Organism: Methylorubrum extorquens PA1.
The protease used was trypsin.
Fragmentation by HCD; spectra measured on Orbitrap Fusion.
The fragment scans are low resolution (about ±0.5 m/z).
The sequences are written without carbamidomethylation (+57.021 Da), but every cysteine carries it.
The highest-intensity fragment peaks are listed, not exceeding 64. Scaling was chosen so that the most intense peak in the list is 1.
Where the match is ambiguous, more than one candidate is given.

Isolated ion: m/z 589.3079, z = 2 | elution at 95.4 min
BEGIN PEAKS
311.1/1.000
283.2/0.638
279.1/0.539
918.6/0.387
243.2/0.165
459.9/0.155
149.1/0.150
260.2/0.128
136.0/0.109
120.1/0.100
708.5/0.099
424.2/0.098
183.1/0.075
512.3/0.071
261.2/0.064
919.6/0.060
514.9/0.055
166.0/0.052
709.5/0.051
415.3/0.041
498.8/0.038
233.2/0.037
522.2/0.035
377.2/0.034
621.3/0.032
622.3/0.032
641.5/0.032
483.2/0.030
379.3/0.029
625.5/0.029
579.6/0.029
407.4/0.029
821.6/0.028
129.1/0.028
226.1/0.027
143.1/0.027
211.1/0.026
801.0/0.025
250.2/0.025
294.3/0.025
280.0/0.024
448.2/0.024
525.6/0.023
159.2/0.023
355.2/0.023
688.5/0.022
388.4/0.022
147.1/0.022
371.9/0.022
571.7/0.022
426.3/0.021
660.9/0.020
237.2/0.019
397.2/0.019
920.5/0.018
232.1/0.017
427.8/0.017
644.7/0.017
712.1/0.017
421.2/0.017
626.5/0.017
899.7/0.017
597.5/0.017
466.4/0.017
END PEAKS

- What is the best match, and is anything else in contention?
  MQPLWDLFK
Certainty: very high
Not ruled out: n/a

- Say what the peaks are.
  120.1 -> imm(F) | 147.1 -> y1 | 159.2 -> imm(W) | 243.2 -> b2-NH3 | 260.2 -> b2 | 294.3 -> y2 | 407.4 -> y3 | 459.9 -> y7²⁺ | 708.5 -> y5 | 709.5 -> y5 isotope | 821.6 -> y6 | 918.6 -> y7 | 919.6 -> y7 isotope